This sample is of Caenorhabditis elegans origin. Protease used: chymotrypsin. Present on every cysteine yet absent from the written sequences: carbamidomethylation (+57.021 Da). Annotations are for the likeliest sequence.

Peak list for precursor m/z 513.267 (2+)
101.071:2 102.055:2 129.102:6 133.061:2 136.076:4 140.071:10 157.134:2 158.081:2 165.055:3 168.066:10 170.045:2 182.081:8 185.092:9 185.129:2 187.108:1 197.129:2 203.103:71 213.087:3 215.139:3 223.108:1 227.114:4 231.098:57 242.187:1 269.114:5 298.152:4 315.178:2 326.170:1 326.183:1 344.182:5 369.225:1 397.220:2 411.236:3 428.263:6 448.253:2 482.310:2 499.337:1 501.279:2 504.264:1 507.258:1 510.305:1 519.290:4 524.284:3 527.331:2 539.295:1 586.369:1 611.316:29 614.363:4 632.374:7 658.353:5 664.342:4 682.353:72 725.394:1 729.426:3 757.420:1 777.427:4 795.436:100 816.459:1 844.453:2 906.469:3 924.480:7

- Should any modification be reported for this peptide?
  Modifications to report: none.

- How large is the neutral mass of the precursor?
  1024.519 Da, the result of (m/z minus 1.00728) times 2.

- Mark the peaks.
  imm. E = 102.055, imm. Y = 136.076, LA-CO internal = 157.134, y1 = 182.081, LA internal = 185.129, VS internal = 187.108, a2 = 203.103, b2-H2O = 213.087, b2 = 231.098, y2 = 269.114, ASR internal = 315.178, b3-H2O = 326.170, b3 = 344.182, LASR internal = 428.263, prec-H2O++ = 504.264, y4-NH3 = 507.258, y4 = 524.284, y5 = 611.316, b6 = 658.353, y6-H2O = 664.342, y6 = 682.353, a7 = 729.426, b7 = 757.420, y7-H2O = 777.427, y7 = 795.436, a8 = 816.459, b8 = 844.453, y8-H2O = 906.469, y8 = 924.480

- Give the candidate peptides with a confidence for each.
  {"TELASRVSY": "near certain"}

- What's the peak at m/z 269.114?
  Assignment for m/z 269.114: y2, i.e. the last 2 residues (SY), charge 1+.